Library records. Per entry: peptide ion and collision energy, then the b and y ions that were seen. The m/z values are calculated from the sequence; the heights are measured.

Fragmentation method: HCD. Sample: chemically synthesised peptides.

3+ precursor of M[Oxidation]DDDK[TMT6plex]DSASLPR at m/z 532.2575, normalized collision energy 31
175.119 100 y(1)
263.070 24 b(2)
272.172 27 y(2)
373.196 14 y(7)(2+)
378.097 9 b(3)
385.256 17 y(3)
425.694 23 b(5)(2+)
472.288 86 y(4)
483.208 18 b(6)(2+)
526.724 8 b(7)(2+)
543.325 77 y(5)
551.825 53 y(8)(2+)
609.338 65 y(9)(2+)
630.357 71 y(6)
666.852 86 y(10)(2+)
724.365 85 y(11)(2+)
745.384 59 y(7)

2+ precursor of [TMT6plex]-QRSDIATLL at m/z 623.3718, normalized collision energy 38
132.102 6 y(1)
245.186 15 y(2)
358.229 1 b(1)
358.698 100 b(4)(2+)
415.240 15 b(5)(2+)
450.759 36 b(6)(2+)
501.283 68 b(7)(2+)
514.330 2 b(2)
557.825 25 b(8)(2+)
601.362 5 b(3)
716.389 11 b(4)
829.473 4 b(5)
900.510 8 b(6)
1001.558 10 b(7)
1114.642 2 b(8)

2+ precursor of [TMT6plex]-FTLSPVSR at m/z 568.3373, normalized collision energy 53
175.119 100 y(1)
262.151 22 y(2)
273.156 2 y(5)(2+)
361.219 4 y(3)
377.239 68 b(1)
458.272 24 y(4)
478.286 97 b(2)
545.304 8 y(5)
591.370 48 b(3)
658.388 5 y(6)
678.402 33 b(4)
759.436 3 y(7)

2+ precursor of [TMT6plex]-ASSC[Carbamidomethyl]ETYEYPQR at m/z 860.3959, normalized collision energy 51
175.119 100 y(1)
301.207 68 b(1)
303.178 6 y(2)
388.239 43 b(2)
400.230 26 y(3)
475.271 37 b(3)
563.294 19 y(4)
635.302 38 b(4)
692.336 2 y(5)
764.345 58 b(5)
855.400 2 y(6)
865.392 21 b(6)
956.447 3 y(7)
1028.456 3 b(7)